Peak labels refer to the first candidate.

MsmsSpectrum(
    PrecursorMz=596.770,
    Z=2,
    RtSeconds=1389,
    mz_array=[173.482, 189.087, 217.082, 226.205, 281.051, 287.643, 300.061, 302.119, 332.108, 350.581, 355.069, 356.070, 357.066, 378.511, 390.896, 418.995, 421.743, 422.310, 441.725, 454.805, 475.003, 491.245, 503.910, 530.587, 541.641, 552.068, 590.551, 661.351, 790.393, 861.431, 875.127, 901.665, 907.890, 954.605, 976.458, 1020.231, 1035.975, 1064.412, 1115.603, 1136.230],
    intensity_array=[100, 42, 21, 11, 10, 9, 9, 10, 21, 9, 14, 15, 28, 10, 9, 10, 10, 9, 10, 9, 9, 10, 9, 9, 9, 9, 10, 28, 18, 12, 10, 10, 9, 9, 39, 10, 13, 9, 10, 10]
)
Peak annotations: {"491.245": "y4", "661.351": "y6", "790.393": "y7", "861.431": "y8", "976.458": "y9", "217.082": "b2", "332.108": "b3", "189.087": "a2"}
Peptide call: SEDAEGLQESK (high, 99%)
Modified residues: none | Monoisotopic mass: 1191.5255 Da | Intensity explained: 31% | Cleavages seen: 5 of 10 | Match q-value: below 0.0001 | Protein: palmitoyl-protein hydrolase (CHLRE_03g164350v5, A0A2K3DWL6) | Residues: 84-94 | Taxon: Chlamydomonas reinhardtii | Measured neutral mass: 1191.525 Da | Residues whose order the peaks leave open: S1-E2, G6-L7, Q8-K11

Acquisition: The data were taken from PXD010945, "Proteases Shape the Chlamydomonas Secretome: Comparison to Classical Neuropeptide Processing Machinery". The sample is from Chlamydomonas reinhardtii. Proteolysis: trypsin. Instrument used: Orbitrap Fusion. Fragmentation used: HCD.